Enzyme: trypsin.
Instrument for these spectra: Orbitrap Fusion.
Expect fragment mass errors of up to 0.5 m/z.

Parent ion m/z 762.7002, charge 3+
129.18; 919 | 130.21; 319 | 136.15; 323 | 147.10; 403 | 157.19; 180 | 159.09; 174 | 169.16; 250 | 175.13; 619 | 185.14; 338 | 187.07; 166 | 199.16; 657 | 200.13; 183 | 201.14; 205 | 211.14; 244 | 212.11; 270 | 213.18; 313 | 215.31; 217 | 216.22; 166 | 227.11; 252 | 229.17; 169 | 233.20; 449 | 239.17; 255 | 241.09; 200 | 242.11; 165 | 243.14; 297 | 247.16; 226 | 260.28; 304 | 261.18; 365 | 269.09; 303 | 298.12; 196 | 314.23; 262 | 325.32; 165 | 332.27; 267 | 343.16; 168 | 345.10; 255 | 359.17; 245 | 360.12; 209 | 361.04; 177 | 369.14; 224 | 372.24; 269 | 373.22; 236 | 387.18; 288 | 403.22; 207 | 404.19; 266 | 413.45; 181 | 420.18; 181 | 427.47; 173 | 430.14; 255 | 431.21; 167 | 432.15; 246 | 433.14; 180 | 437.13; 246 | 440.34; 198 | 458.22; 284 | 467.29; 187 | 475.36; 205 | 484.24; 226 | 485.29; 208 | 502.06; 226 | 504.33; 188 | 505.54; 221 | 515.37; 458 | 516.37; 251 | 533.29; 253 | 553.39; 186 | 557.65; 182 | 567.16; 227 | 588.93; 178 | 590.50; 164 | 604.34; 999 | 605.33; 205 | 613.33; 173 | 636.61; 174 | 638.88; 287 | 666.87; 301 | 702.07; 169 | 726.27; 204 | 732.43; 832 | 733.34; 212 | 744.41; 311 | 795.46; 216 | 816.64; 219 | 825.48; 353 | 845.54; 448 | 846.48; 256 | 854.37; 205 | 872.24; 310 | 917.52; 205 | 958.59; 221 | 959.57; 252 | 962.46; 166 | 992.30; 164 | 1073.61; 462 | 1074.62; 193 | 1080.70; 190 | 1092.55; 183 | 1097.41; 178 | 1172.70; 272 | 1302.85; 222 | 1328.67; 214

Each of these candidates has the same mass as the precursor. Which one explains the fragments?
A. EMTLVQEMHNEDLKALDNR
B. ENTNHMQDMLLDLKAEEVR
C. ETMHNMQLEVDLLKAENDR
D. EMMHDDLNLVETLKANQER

C
Counting the matched b and y ions gives 8 for A, 6 for B, 16 for C and 10 for D.

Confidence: 99%
Fragment assignments:
157.19 y1-H2O
175.13 y1
213.18 b2-H2O
387.18 y3-NH3
404.19 y3
533.29 y4
604.34 y5
605.33 y5 iso1
613.33 b5
732.43 y6
733.34 y6 iso1
744.41 b6
845.54 y7
846.48 y7 iso1
854.37 b7-H2O
958.59 y8
1073.61 y9
1074.62 y9 iso1
1172.70 y10
1328.67 b11